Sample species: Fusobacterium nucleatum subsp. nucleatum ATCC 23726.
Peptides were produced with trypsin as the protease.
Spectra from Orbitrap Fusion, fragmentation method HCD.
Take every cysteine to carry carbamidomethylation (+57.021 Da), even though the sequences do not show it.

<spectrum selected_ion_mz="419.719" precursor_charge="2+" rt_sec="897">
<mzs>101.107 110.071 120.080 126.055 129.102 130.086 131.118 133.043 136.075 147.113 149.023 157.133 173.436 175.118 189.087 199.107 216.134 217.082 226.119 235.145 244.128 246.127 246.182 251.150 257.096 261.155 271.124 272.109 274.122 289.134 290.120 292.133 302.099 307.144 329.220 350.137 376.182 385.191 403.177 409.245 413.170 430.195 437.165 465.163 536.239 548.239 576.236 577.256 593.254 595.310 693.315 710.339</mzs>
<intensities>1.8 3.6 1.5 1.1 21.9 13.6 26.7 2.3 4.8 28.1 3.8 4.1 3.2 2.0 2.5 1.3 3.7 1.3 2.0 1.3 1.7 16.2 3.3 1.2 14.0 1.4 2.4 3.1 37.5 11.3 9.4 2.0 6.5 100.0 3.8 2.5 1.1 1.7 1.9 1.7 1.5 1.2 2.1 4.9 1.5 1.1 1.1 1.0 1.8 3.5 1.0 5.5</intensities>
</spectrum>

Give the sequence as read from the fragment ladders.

The precursor at m/z 419.719, charge 2+, has a neutral mass of 837.423 Da.

y ladder as read from the C-terminus, with water plus a proton (19.018) as the base:
y1 147.113: +128.095 = K
y2 246.182: +99.069 = V
y3 409.245: +163.063 = Y
y 595.310: +186.065 = a gap (could be W, or A + D, or E + G, in either order)
y 710.339: +115.029 = tentatively D
Last y -> MH+ (whole peptide): 128.09 = K

The b ladder begins at 1.007 (a proton) and is read from the N-terminus:
b2 244.128: +243.121 = a gap (could be D + K, or G + W, or R + S, in either order)
b 430.195: +186.067 = a gap (could be W, or A + D, or E + G, in either order)
b 593.254: +163.059 = Y
From the last b ion to the whole peptide (MH+ - H2O): 227.17 = a gap (could be K + V, in either order)

Partial sequence: K[gap 115.029][gap 186.067]YVK.

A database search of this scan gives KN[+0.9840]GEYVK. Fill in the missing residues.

115.029: N[+0.9840], 115.027 by calculation
186.067: GE, 186.064 by calculation
The peptide's calculated mass is 837.423 Da.

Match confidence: confident
Fragment ions: 147.113: y1, 129.102: y1-H2O, 130.086: y1-NH3, 302.099: N[+0.9840]GE internal, 710.339: y6, 465.163: N[+0.9840]GEY internal, 136.075: immonium Y, 216.134: a2, 595.310: y5, 246.182: y2, 350.137: GEY internal, 226.119: b2-H2O, 593.254: b5, 101.107: a1, 244.128: b2, 409.245: y3, 413.170: b4-NH3, 430.195: b4, 576.236: b5-NH3, 693.315: y6-NH3